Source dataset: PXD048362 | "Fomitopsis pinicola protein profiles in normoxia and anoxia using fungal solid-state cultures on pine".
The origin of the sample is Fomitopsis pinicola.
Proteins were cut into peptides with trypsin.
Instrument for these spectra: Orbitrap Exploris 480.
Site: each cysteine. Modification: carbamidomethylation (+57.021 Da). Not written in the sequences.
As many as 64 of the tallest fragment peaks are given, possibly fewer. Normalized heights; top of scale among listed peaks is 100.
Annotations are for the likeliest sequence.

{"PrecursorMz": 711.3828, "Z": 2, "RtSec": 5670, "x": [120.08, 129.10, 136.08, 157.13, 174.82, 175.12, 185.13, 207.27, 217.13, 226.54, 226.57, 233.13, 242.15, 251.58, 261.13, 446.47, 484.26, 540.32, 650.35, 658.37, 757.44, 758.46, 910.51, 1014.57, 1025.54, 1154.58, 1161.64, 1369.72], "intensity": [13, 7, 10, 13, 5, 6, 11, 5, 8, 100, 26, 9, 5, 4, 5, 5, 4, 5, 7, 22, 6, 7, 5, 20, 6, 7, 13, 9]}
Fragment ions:
ion	m/z
y1 +R	175.12
y5	658.37
y6 +V	757.44
y9 +GSL	1014.57
y10 +F	1161.64
b2 +YP	261.13
a2	233.13
int(PLWS)	484.26
Imm-F	120.08
Imm-Y	136.08
Potential peptides:
- YPFGSLVPLWSR: 90%
Formula: C70H100N16O16
Theoretical neutral mass: 1420.7503 Da
Precursor mass error: +0.5 ppm
Matched intensity: 32%
Bonds covered: 5 of 11
From protein: Mitochondrial carrier protein (FOMPIDRAFT_1023356, S8E8D5)
Position in protein: 178-189
Precursor neutral mass: 1420.751 Da